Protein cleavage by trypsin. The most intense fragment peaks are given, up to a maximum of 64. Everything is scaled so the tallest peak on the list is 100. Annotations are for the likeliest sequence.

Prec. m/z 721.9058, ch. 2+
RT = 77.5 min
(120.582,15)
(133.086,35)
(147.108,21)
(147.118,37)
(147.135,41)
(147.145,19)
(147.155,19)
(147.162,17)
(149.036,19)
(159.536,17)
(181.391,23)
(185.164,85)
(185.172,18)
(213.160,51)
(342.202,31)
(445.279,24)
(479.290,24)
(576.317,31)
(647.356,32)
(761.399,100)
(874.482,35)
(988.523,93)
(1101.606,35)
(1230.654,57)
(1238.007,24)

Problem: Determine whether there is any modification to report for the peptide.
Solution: None to report.

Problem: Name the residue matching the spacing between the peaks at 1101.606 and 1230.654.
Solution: The interval measures 129.048 and matches glutamate (E), residue mass 129.043.

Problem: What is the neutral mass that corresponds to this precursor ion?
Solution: 1441.797 Da, from (m/z − 1.00728) × 2.

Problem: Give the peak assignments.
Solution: 761.399 is y8+, 988.523 is y10+, 185.164 is a2+, 1230.654 is y12+, 213.160 is b2+, 874.482 is y9+, 1101.606 is y11+, 647.356 is y7+, 342.202 is b3+, 576.317 is y6+, 445.279 is y5+

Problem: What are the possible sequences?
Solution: LVELNINAMVAGAK, probability 0.99

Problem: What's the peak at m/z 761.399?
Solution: m/z 761.399 = y8+; the last 8 residues (NAMVAGAK), charge 1+.

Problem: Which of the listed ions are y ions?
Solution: y5, y6, y7, y8, y9, y10, y11 and y12.